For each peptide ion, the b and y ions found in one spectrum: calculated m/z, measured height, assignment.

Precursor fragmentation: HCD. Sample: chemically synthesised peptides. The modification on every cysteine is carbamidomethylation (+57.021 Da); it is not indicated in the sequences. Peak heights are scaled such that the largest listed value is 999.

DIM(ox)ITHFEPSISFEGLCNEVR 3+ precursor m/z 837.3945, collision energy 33
<847.409, 999> [y7]
<677.304, 523> [y5]
<976.452, 482> [y8]
<1003.455, 481> [b8]
<1210.552, 288> [y10]
<175.119, 252> [y1]
<1123.520, 217> [y9]
<517.273, 193> [y4]
<274.187, 168> [y2]
<1187.540, 159> [b10]
<790.388, 154> [y6]
<874.413, 140> [b7]
<376.154, 133> [b3]
<229.118, 97> [b2]
<727.344, 78> [b6]
<403.230, 66> [y3]
<1300.624, 51> [b11]
<594.274, 48> [b10++]
<1141.533, 40> [y19++]
<489.238, 39> [b4]
<590.285, 37> [b5]
<694.332, 37> [b12++]
<339.155, 34> [y5++]
<662.322, 31> [y11++]
<488.729, 29> [y8++]
<1387.656, 29> [b12]
<1100.508, 26> [b9]
<502.231, 24> [b8++]
<562.264, 23> [y9++]
<395.697, 20> [y6++]

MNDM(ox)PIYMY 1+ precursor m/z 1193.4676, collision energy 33
<361.118, 999> [b3]
<508.153, 521> [b4]
<686.322, 198> [y5]
<246.091, 109> [b2]
<718.290, 87> [b6]
<476.185, 86> [y3]
<313.122, 68> [y2]
<605.206, 63> [b5]
<881.353, 62> [b7]
<948.384, 53> [y7]
<833.357, 20> [y6]

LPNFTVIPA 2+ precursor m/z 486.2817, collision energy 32
<187.108, 999> [y2]
<672.372, 151> [b6]
<573.303, 45> [b5]
<785.456, 32> [b7]
<472.255, 26> [b4]
<325.187, 18> [b3]
<211.144, 13> [b2]
<300.192, 10> [y3]

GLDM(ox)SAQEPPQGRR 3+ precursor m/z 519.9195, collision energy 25
<694.323, 999> [y12++]
<563.292, 470> [y10++]
<636.809, 257> [y11++]
<519.776, 211> [y9++]
<355.706, 181> [y6++]
<171.113, 156> [b2]
<484.257, 100> [y8++]
<286.140, 86> [b3]
<420.228, 43> [y7++]
<433.175, 32> [b4]
<710.406, 13> [y6]
<848.345, 10> [b8]
<591.244, 8> [b6]
<307.180, 5> [y5++]
<175.119, 5> [y1]
<719.303, 3> [b7]
<613.353, 3> [y5]
<750.865, 2> [y13++]
<194.624, 2> [y3++]

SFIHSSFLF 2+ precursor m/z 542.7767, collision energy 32
<166.086, 999> [y1]
<806.383, 323> [b7]
<919.467, 273> [b8]
<572.283, 196> [b5]
<659.315, 183> [b6]
<279.170, 169> [y2]

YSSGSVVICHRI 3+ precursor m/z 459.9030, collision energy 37
<585.293, 999> [y4]
<698.377, 852> [y5]
<797.445, 834> [y6]
<425.262, 271> [y3]
<288.203, 144> [y2]
<896.513, 134> [y7]
<251.103, 96> [b2]
<349.692, 86> [y5++]
<1040.567, 74> [y9]
<293.150, 74> [y4++]
<983.545, 69> [y8]
<399.226, 65> [y6++]

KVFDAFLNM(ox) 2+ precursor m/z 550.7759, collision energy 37
<166.053, 999> [y1]
<708.372, 579> [b6]
<280.096, 465> [y2]
<561.303, 278> [b5]
<821.456, 201> [b7]
<490.266, 144> [b4]
<375.239, 109> [b3]
<228.171, 54> [b2]
<393.180, 47> [y3]
<935.499, 43> [b8]

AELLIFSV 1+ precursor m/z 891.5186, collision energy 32
<314.171, 999> [b3]
<427.255, 427> [b4]
<201.087, 319> [b2]
<540.339, 44> [b5]
<205.118, 43> [y2]
<352.187, 28> [y3]

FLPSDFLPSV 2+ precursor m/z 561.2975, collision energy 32
<302.171, 999> [y3]
<560.271, 689> [b5]
<205.118, 273> [y2]
<261.160, 239> [b2]
<118.086, 167> [y1]
<707.340, 126> [b6]
<415.255, 106> [y4]

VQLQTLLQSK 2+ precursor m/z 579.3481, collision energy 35
<228.134, 999> [b2]
<930.562, 602> [y8]
<689.419, 362> [y6]
<147.113, 305> [y1]
<362.203, 281> [y3]
<817.478, 252> [y7]
<234.145, 248> [y2]
<475.287, 237> [y4]
<588.372, 167> [y5]
<341.218, 140> [b3]
<1058.620, 38> [y9]